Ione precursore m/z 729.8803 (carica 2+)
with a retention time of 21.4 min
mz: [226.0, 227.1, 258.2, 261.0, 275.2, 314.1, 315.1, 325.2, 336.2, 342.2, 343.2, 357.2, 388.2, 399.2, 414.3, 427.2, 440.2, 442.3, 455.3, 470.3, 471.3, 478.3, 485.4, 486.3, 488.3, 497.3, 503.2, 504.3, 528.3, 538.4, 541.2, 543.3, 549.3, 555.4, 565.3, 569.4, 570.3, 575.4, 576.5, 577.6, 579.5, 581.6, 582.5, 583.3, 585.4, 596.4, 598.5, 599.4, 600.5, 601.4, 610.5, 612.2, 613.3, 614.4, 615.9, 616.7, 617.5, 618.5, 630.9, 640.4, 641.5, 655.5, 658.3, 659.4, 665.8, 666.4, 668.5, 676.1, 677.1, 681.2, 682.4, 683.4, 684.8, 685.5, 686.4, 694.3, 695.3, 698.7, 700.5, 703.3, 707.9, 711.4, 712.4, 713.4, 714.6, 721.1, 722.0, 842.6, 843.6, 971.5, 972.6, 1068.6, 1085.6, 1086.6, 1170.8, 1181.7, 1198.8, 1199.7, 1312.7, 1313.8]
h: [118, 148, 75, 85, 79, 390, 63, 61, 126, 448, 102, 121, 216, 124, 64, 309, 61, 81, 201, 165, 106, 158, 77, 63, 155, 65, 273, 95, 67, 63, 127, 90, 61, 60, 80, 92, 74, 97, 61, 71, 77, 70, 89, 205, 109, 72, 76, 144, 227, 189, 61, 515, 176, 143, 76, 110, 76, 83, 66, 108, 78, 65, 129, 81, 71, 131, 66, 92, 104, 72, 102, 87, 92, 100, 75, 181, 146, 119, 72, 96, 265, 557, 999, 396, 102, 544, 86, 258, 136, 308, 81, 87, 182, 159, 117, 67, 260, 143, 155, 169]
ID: AGLSREVEENLNK
ID confidence: 99%
Formula: C60H103N19O23; Calculated mass: 1457.7474 Da; Mass error: -0.9 ppm; Intensity explained: 23%; Bond coverage: 6 of 12; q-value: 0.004; Protein: Putative aspartate aminotransferase YhdR (yhdR, O07587); Residues: 4-16; Protein's organism: Bacillus subtilis; Peptide ends: one end was not made by the enzyme; Order taken from the database: A1-R5, E6-E8
Fragment annotation: y(2)+ (261.0); y(4)+ (488.3); b(5)+ (485.4); b(8)+ (842.6); b(9)+ (971.5); b(10)+ (1085.6); b(11)+ (1198.8); b(12)+ (1312.7); y(4)-H2O+ (470.3); y(5)-H2O+ (599.4); y(11)-NH3+ (1313.8); b(6)-H2O+ (596.4); b(10)-NH3+ (1068.6); b(11)-NH3+ (1181.7); y(3)-NH3+ or b(7)++ (357.2); precursor-H2O++ (721.1); b(8)+ M+1 (843.6); b(9)+ M+1 (972.6); b(10)+ M+1 (1086.6); b(11)+ M+1 (1199.7)

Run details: Sample origin: Bacillus subtilis subsp. subtilis str. 168. Recorded for this sample: strain: 168 trp+; material: cells (intracellular proteins); extract: Lys-C digest; method: LTQ Orbitrap Elite, CID. Spectra were acquired by CID fragmentation. Fragments were measured at unit resolution, so match them within 0.5 m/z.